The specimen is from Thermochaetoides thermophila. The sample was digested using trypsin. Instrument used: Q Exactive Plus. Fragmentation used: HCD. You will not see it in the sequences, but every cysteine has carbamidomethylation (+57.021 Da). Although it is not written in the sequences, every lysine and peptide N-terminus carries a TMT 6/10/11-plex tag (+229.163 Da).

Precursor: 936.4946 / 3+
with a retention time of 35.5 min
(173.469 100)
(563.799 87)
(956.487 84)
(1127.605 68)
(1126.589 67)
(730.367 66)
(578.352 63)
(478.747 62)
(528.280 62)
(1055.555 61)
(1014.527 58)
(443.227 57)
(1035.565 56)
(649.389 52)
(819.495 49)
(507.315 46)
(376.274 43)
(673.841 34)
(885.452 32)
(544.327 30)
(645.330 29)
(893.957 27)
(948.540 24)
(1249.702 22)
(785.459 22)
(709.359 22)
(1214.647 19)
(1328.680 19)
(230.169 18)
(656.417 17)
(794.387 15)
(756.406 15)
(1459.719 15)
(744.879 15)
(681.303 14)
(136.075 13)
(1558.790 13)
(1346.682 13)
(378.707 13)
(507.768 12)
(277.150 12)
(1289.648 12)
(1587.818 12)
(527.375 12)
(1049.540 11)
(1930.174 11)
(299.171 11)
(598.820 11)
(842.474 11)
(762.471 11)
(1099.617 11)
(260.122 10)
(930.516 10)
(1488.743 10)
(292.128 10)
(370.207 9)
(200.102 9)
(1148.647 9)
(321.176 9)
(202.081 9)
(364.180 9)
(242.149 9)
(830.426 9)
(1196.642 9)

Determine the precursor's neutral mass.
Using (m/z − 1.00728) × 3, the mass is 2806.462 Da.

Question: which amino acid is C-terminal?
Lysine (K)

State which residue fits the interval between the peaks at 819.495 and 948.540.
The difference is 129.045, which corresponds to glutamate (E), residue mass 129.043.

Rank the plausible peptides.
LAIEEGN[Deamidated]GISNMVTISEGLAAMK 90%

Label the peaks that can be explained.
376.274 y_1+
507.315 y_2+
578.352 y_3+
649.389 y_4+
762.471 y_5+
819.495 y_6+
948.540 y_7+
1035.565 y_8+
1148.647 y_9+
1249.702 y_10+
527.375 b_3+
656.417 b_4+
785.459 b_5+
842.474 b_6+
1014.527 b_8+
1127.605 b_9+
1214.647 b_10+
1328.680 b_11+
1459.719 b_12+
1558.790 b_13+
1196.642 b_10-H2O+
1099.617 a_9+
242.149 internal GLA
230.169 whole tag

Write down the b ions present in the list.
b3, b4, b5, b6, b8, b9, b10, b11, b12 and b13.

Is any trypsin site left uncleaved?
No.